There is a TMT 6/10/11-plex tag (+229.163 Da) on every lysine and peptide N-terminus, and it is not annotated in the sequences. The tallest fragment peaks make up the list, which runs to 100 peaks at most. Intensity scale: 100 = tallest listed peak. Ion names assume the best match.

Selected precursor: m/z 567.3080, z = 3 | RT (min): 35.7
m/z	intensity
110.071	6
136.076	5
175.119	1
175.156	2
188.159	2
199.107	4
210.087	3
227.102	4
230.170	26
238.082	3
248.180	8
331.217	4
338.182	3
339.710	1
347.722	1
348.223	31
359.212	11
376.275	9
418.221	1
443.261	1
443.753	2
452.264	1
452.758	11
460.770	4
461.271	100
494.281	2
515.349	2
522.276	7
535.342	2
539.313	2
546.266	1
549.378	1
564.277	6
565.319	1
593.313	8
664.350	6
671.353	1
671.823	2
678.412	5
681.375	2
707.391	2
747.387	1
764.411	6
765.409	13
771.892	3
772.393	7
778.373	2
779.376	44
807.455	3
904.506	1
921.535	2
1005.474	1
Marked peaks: Imm-Y = 136.076, internal-PE-CO = 199.107, internal-PE = 227.102, cleaved tag = 230.170, a1 = 331.217, y3-NH3++ = 339.710, y3++ = 348.223, b1 = 359.212, y1 = 376.275, y5-H2O++ = 452.264, y5-NH3++ = 452.758, y5++ = 461.271, a2 = 494.281, y2-NH3 = 515.349, b2 = 522.276, internal-PEYR = 546.266, a3 = 565.319, b3 = 593.313, b4 = 664.350, y9++ = 671.353, y3-NH3 = 678.412, b5 = 779.376, y4-NH3 = 807.455, y5-NH3 = 904.506, y5 = 921.535, b7 = 1005.474
What it could be:
#1 EYAADPEYRK (high)
PTMs: only the fixed ones; Error: +2.3 ppm; Share of listed intensity explained: 77%; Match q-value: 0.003; Source protein: Glycophorin-binding protein 130 (GBP130, Q8I6U8); Organism: Plasmodium falciparum; Measured neutral mass: 1698.902 Da

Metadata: The sample was prepared from Plasmodium falciparum. Recorded for this sample: material: schizont-infected erythrocytes; genotype: PfAIP-2xFKBP-GFP with mCherry-FRB-BirA* ligase; extract: streptavidin enrichment of biotinylated proteins; method: TMT labelling, nanoLC-MS/MS Q Exactive Plus, positive DDA; mixed samples: rapalog-treated and untreated. Digestion: trypsin.